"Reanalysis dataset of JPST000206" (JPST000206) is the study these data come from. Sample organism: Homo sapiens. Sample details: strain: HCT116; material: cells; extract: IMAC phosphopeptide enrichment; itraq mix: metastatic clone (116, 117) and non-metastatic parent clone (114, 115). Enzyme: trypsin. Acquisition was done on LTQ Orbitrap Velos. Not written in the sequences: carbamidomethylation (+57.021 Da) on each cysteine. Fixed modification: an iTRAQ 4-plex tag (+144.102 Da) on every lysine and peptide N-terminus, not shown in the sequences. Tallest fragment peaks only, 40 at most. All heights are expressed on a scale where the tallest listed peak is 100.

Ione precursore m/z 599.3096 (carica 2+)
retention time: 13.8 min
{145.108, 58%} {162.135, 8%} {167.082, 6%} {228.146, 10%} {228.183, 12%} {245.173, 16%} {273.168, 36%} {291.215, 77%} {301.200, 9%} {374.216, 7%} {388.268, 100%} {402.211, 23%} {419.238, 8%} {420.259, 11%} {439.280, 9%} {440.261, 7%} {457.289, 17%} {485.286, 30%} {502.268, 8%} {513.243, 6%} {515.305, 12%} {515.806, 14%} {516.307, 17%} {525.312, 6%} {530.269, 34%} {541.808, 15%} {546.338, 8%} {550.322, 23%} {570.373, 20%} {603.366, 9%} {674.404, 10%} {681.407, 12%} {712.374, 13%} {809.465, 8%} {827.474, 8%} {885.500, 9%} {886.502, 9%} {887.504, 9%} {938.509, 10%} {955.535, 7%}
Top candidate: QEQLS[Phospho]PK, very high
Elemental formula: C43[13C]6H85N12[15N]2O18P
Theoretical neutral mass: 1196.6046 Da
Matched intensity: 62%
Neutral mass: 1196.605 Da
Order taken from the database: L4-S5
Annotation:
{145.108, 58%} [cleaved tag] {162.135, 8%} [n/a] {167.082, 6%} [n/a] {228.146, 10%} [n/a] {228.183, 12%} [n/a] {245.173, 16%} [a1+] {273.168, 36%} [b1+] {291.215, 77%} [y1+] {301.200, 9%} [n/a] {374.216, 7%} [a2+] {388.268, 100%} [y2+] {402.211, 23%} [b2+] {419.238, 8%} [n/a] {420.259, 11%} [n/a] {439.280, 9%} [n/a] {440.261, 7%} [n/a] {457.289, 17%} [y3-H3PO4+] {485.286, 30%} [n/a] {502.268, 8%} [n/a] {513.243, 6%} [b3-NH3+] {515.305, 12%} [n/a] {515.806, 14%} [n/a] {516.307, 17%} [n/a] {525.312, 6%} [n/a] {530.269, 34%} [b3+] {541.808, 15%} [n/a] {546.338, 8%} [n/a] {550.322, 23%} [precursor-H3PO4++] {570.373, 20%} [y4-H3PO4+] {603.366, 9%} [n/a] {674.404, 10%} [n/a] {681.407, 12%} [n/a] {712.374, 13%} [b5-H3PO4+] {809.465, 8%} [n/a] {827.474, 8%} [y6-H3PO4+] {885.500, 9%} [n/a] {886.502, 9%} [n/a] {887.504, 9%} [n/a] {938.509, 10%} [n/a] {955.535, 7%} [n/a]